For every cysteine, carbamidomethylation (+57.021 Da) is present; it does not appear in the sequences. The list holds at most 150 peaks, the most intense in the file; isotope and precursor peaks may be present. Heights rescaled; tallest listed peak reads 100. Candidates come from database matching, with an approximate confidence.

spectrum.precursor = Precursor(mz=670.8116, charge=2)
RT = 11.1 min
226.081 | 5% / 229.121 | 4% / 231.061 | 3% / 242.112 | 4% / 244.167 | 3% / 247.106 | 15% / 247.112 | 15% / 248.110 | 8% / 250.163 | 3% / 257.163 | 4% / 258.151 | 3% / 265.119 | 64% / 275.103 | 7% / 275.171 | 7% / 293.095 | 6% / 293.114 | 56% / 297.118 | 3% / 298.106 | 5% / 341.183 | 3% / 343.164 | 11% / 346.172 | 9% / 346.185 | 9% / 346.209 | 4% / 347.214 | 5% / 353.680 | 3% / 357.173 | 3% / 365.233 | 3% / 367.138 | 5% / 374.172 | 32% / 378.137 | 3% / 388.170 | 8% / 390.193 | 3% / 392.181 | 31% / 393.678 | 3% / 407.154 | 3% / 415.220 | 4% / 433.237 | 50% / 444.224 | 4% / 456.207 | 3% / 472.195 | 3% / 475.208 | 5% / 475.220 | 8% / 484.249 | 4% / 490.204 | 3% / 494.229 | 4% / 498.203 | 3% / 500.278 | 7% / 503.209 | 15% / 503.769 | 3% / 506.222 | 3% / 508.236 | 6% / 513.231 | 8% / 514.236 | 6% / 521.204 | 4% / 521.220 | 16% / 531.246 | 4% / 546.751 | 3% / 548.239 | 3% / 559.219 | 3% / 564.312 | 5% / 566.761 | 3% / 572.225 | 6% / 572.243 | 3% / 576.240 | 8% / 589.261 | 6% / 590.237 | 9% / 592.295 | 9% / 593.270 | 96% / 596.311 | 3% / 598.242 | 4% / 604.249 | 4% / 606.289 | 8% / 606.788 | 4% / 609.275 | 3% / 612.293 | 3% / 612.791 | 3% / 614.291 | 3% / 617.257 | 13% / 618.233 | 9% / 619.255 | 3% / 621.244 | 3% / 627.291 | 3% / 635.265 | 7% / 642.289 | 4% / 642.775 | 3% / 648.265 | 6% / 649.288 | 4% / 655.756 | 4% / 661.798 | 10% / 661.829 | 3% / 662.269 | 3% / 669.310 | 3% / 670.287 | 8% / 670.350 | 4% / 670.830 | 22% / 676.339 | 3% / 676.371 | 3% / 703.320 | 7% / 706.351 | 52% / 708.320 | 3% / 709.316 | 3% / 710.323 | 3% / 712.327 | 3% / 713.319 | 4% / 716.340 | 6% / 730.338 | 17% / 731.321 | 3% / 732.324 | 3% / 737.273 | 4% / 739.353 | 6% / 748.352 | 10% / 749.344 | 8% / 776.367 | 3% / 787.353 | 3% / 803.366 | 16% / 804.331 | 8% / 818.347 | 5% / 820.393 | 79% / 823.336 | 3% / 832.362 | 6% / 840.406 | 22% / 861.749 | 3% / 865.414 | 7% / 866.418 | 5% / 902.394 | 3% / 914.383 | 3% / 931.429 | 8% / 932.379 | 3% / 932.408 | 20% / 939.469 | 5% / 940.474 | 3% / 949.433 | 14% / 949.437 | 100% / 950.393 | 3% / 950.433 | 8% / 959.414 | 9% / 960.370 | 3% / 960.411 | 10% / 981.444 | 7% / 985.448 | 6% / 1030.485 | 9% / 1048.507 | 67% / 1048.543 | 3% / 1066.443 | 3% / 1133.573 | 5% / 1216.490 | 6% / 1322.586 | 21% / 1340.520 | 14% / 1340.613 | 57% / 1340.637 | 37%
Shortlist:
- EYVENLCSAQK, near certain
Modifications: only the fixed ones | Calculated mass: 1339.6078 Da | Mass error: +0.6 ppm | Explained intensity: 58% | Cleavages seen: 9 of 10 | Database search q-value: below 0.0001 | Source protein: Glycosyl transferase group 1 (Amuc_2082, B2UPC0) | Residues: 69-79 | Organism: Akkermansia muciniphila | Measured neutral mass: 1339.609 Da | Order not fixed by the main ion series: Q10-K11
What each peak is:
275.171  y2
346.209  y3
433.237  y4
593.270  y5
706.351  y6
353.680  y6++
820.393  y7
949.437  y8
475.220  y8++
1048.507  y9
606.289  y10++
293.114  b2
392.181  b3
521.220  b4
635.265  b5
748.352  b6
1066.443  b9
576.240  y5-NH3
803.366  y7-NH3
931.429  y8-H2O
932.408  y8-NH3
1030.485  y9-H2O
275.103  b2-H2O
374.172  b3-H2O
503.209  b4-H2O
617.257  b5-H2O
618.233  b5-NH3
730.338  b6-H2O
731.321  b6-NH3
265.119  a2
661.798  p-H2O++
1340.613  p
506.222  YVEN internal
606.788  y10++ isotope
950.433  y8 isotope
Likely interfering peptide: ENASVTFSGTEAK, 2+, precursor 670.82. Ions: y6 592.295, b7 749.344, y8 840.406, y9 939.469

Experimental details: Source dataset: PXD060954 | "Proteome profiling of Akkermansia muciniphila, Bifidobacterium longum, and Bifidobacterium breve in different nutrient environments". Sample source (organism): Akkermansia muciniphila ATCC BAA-835. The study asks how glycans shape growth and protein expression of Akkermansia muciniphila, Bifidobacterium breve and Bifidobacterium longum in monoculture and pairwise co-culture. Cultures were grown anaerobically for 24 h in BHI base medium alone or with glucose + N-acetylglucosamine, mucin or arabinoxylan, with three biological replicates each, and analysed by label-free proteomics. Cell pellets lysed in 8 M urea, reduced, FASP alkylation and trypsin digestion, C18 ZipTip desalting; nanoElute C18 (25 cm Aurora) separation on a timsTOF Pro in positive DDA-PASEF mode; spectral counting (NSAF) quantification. The sample: strain: ATCC BAA-835; treatment: monoculture; medium: BHI base medium; material: cell pellet; time: 24 h. Proteins were cut into peptides with trypsin. Recorded on timsTOF Pro.